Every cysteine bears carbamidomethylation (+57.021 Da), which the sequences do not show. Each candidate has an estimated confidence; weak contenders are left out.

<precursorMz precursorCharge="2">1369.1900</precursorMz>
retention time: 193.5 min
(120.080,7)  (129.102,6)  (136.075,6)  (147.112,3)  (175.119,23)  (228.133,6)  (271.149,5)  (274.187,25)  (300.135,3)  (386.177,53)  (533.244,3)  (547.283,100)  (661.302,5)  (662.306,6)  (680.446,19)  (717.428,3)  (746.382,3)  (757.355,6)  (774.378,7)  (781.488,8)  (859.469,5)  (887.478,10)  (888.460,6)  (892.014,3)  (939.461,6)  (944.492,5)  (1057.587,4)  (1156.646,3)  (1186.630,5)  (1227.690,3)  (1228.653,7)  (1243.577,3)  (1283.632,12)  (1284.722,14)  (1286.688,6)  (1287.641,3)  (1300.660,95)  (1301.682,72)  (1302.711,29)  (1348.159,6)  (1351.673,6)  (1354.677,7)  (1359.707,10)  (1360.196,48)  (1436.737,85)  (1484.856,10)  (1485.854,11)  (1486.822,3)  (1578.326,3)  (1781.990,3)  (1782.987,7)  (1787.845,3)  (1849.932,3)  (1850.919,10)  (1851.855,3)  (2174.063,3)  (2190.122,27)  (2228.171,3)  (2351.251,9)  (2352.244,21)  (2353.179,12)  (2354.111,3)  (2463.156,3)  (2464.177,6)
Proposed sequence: RNDFQLIGIQDGYLSLLQDSGEVR picked at isotope +1
Confidence: probable, 90%
Chemical formula: C119H190N34O40; Explained intensity: 64%; Protein match: Eukaryotic translation initiation factor 5A-1 (EIF5A, P63241); Organism: Homo sapiens; Precursor neutral mass: 2736.365 Da (M+1 peak)
Annotation: imm. F 120.080; imm. Y 136.075; y1+ 175.119; b2+ 271.149; y2+ 274.187; b3+ 386.177; b4+ 533.244; y5+ 547.283; b5+ 661.302; y6+ 662.306; b6-NH3+ 757.355; b6+ 774.378; b7+ 887.478; b8+ 944.492; b9+ 1057.587; b11-NH3+ 1283.632; b11+ 1300.660; precursor-H2O++ 1359.707; precursor-NH3++ 1360.196; y13+ 1436.737; y17+ 1849.932; b19+ 2190.122; y21+ 2351.251; y21+ 13C 2352.244

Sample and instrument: The biological source of the sample is Homo sapiens. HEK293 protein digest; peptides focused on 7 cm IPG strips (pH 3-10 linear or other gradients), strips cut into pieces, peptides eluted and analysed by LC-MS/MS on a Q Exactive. Conditions of this sample: run type: fraction series; strain: HEK293; material: cells; dose: 250 µg peptide; fraction: 04. Cleaved with trypsin. Frag. method: HCD.